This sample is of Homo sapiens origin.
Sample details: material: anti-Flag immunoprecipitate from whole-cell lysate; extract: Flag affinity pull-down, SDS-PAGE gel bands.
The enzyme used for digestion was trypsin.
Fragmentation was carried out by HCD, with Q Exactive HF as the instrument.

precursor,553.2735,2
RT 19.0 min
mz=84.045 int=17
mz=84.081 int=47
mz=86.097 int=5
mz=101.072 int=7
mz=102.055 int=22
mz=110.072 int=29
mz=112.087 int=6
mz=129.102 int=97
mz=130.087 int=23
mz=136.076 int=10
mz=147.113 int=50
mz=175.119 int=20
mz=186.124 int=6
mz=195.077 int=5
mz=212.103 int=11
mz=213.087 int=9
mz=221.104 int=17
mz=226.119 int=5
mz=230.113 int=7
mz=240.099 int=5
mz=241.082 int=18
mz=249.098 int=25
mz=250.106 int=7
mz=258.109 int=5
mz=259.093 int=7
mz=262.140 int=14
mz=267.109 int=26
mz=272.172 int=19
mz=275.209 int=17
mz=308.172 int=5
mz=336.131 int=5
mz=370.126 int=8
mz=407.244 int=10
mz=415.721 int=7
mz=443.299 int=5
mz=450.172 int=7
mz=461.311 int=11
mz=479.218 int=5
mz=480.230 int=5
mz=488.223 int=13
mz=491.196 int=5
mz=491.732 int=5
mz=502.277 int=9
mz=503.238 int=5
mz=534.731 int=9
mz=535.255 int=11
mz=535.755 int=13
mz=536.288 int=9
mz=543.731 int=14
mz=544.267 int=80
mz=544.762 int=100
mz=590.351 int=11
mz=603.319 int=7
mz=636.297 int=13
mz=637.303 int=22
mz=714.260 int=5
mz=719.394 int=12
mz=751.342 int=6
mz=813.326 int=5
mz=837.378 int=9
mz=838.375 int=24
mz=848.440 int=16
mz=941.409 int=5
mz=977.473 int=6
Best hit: QEEEESVKK
Confidence in the match: 99%
PTMs: none | Monoisotopic mass: 1104.5299 Da | Error: +2.3 ppm | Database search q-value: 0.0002
Interpreted peaks:
84.045,immonium E-H2O
84.081,immonium K-NH3
101.072,a1+
102.055,immonium E
129.102,y1-H2O+
130.087,y1-NH3+
147.113,y1+
230.113,a2+
240.099,b2-H2O+
241.082,b2-NH3+
258.109,b2+
259.093,internal EE
275.209,y2+
370.126,b3-NH3+
415.721,y7-H2O++
443.299,y4-H2O+
461.311,y4+
544.267,p-H2O++
544.762,p-NH3++
590.351,y5+
714.260,b6-H2O+
719.394,y6+
813.326,b7-H2O+
848.440,y7+
977.473,y8+